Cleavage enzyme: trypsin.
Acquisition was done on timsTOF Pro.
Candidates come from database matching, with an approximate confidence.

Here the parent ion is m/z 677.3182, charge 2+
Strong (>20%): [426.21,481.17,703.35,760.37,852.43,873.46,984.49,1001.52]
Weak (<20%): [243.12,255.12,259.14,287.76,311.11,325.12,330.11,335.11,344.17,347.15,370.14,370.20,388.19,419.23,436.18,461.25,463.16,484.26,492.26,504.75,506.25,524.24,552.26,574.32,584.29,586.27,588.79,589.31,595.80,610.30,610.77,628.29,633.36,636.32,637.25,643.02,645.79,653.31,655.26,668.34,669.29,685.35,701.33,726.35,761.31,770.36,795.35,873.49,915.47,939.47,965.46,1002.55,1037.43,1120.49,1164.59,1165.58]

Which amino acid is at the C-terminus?
It is lysine (K).

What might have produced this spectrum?
(ac)-M(ox)YQIGNQWQK
P(correct): 99%

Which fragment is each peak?
a2	325.12
b2-H2O	335.11
y3	461.25
b3-H2O	463.16
b3	481.17
y4	589.31
b6-CH4SO	701.33
y5	703.35
y6	760.37
y7	873.46
y8-NH3	984.49
y8	1001.52
y9	1164.59